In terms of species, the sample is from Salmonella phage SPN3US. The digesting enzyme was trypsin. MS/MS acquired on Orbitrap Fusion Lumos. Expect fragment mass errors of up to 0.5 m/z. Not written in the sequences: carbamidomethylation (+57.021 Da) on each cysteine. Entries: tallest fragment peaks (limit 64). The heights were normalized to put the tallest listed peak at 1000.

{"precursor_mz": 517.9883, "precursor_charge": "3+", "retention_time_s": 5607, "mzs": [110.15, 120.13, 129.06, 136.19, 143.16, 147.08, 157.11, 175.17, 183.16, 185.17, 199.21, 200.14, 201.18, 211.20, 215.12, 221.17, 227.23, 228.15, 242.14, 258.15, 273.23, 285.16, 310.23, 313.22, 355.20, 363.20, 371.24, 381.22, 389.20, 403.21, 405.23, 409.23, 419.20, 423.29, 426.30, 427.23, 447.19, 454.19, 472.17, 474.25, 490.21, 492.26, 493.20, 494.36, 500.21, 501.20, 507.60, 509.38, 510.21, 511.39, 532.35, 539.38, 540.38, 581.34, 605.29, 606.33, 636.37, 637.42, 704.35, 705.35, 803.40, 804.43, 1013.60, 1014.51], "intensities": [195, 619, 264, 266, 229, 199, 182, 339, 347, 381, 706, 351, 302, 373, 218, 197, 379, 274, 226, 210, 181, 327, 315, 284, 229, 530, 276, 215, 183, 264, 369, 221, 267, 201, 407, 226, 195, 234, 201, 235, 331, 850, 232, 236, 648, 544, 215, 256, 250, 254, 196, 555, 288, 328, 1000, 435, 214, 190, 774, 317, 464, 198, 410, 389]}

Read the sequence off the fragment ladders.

The 3+ precursor ion, m/z 517.9883, has neutral mass 1550.943 Da.

Here is the y series, read from the C-terminus and starting from water plus a proton (19.018):
y1 175.17: +156.15 = R
y3 363.20: +188.03 = a gap that may be G + M, or S + T (this step gives no order)
y4 492.26: +129.06 = E
y5 605.29: +113.03 = L/I
y6 704.35: +99.06 = V
y7 803.40: +99.05 = V
y9 1013.60: +210.20 = a gap that may be L/I + P (this step gives no order)
How far from the last y ion to MH+? 538.35 = residues not identified by this step

We read the b series from the N-terminus, starting from a proton (1.007):
b2 227.23: +226.22 = a gap that may be E + P, or L/I + L/I (this step gives no order)
b? 426.30: +199.07 = a gap that may be A + K/Q (this step gives no order)
b? 539.38: +113.08 = L/I
b? 636.37: +96.99 = P

Joining the ladders at b 636.37 and y 803.40: 113.19 = L/I

That gives <gap 226.22><gap 199.07>LPLVVLE<gap 188.03>R; these steps do not settle the rest. I and L are not distinguished.

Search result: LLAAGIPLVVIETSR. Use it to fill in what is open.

LL weighs 226.168, for the gap of 226.22.
AAG weighs 199.096, for the gap of 199.07.
TS weighs 188.080, for the gap of 188.03.
Calculated mass 1550.940 Da; observed 1550.943 Da.

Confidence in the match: 0.99
Ions assigned:
175.17 → y1
363.20 → y3
492.26 → y4
605.29 → y5
704.35 → y6
803.40 → y7
1013.60 → y9
507.60 → y9++
227.23 → b2
426.30 → b5
539.38 → b6
636.37 → b7
157.11 → y1-H2O
199.21 → a2
511.39 → a6
474.25 → y4-H2O or b10++
493.20 → y4 iso1
606.33 → y5 iso1
705.35 → y6 iso1
804.43 → y7 iso1